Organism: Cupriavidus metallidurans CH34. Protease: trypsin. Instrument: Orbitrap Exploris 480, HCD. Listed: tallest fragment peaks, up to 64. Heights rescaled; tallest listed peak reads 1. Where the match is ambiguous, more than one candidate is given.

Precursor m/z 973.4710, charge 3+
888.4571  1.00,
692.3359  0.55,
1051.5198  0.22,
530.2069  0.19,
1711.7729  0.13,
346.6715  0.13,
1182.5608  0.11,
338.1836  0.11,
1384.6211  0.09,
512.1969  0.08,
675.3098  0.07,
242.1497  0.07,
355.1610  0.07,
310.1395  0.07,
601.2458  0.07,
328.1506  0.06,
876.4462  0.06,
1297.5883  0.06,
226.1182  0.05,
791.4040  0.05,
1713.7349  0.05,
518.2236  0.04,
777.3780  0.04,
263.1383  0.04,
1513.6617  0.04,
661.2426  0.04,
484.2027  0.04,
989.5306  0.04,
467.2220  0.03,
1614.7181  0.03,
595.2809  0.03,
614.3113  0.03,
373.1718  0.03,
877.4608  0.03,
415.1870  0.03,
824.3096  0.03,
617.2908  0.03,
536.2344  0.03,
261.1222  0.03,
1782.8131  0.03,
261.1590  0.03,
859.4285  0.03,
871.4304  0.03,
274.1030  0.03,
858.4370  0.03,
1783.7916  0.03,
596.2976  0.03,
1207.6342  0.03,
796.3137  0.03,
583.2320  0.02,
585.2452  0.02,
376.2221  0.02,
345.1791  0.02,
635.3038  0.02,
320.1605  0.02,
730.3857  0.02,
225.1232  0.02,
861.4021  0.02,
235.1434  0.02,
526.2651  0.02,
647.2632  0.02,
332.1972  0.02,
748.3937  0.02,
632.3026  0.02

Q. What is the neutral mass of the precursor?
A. First m/z − 1.00728, then × 3: 2917.391 Da.

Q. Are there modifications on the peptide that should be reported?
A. No modification to report.

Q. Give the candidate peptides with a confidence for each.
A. LQSEGVYVLFAPTESDMYPVPQEYR (0.99)

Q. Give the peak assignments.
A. {"225.1232": "b2-NH3", "226.1182": "PQ internal", "235.1434": "VY-CO internal", "242.1497": "b2", "261.1222": "YP internal", "261.1590": "LF internal", "263.1383": "VY internal", "274.1030": "SEG internal", "310.1395": "PTE-H2O internal", "320.1605": "GVY internal", "328.1506": "PTE internal", "332.1972": "LFA internal", "338.1836": "y2", "346.6715": "y5++", "355.1610": "PQE internal", "373.1718": "SEGV internal", "376.2221": "YVL internal", "467.2220": "y3", "518.2236": "PQEY internal", "526.2651": "y8++", "530.2069": "PTESD internal", "595.2809": "y4", "596.2976": "b6-H2O", "614.3113": "b6", "675.3098": "y5-NH3", "692.3359": "y5", "777.3780": "b7", "791.4040": "y6", "858.4370": "b8-H2O", "871.4304": "y7-NH3", "876.4462": "b8", "888.4571": "y7", "989.5306": "b9", "1051.5198": "y8", "1182.5608": "y9", "1207.6342": "b11", "1297.5883": "y10", "1384.6211": "y11", "1513.6617": "y12", "1614.7181": "y13", "1711.7729": "y14", "1782.8131": "y15"}

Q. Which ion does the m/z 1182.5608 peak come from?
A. That's y9 at m/z 1182.5608, in other words the last 9 residues (MYPVPQEYR), charge 1+.

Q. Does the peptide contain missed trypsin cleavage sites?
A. None were missed.